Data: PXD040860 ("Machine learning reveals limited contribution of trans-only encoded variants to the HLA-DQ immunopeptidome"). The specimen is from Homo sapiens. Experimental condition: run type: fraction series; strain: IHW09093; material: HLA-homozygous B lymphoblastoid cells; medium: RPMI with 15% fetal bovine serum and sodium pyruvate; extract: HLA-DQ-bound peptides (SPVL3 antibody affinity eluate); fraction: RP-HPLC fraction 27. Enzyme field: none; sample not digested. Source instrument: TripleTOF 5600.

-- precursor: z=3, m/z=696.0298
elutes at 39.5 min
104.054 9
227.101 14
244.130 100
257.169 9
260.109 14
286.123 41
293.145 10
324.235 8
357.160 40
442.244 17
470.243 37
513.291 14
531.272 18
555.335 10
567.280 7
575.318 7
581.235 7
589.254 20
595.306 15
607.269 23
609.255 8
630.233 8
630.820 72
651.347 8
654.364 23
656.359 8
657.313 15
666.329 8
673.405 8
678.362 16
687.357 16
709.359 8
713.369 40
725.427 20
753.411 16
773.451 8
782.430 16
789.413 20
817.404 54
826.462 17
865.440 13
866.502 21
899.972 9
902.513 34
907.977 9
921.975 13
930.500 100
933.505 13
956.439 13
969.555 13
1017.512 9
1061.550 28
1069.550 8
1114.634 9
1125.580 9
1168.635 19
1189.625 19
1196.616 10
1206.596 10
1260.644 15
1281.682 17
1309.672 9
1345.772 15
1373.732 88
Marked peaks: y(2) = 244.130, y(7) = 713.369, y(8) = 826.462, b(5) = 607.269, b(7) = 817.404, b(8) = 930.500, b(9) = 1061.550, b(9)(2+) = 531.272, b(10) = 1189.625, b(10)(2+) = 595.306, b(11) = 1260.644, b(11)(2+) = 630.820, b(12) = 1373.732, b(12)(2+) = 687.357, b(16)(2+) = 865.440, b(17)(2+) = 921.975, y(2)-NH3 = 227.101, b(2)-H2O = 286.123, b(5)-H2O = 589.254, b(7)-CH4SO = 753.411, b(8)-CH4SO = 866.502, b(12)-H2O(2+) = 678.362, a(7) = 789.413, a(8) = 902.513, int MQ = 260.109, int PLL = 324.235, int PMGA = 357.160, int PMGAL = 470.243, int PLLMQA = 654.364, immonium M = 104.054
Candidates, best first:
  M[Oxidation]RMATPLLMQALPMGALPQ (moderate, 65%)
  MRM[Oxidation]ATPLLMQALPMGALPQ (very weak, 35%)
The site of the modification is ambiguous.
Organism: Homo sapiens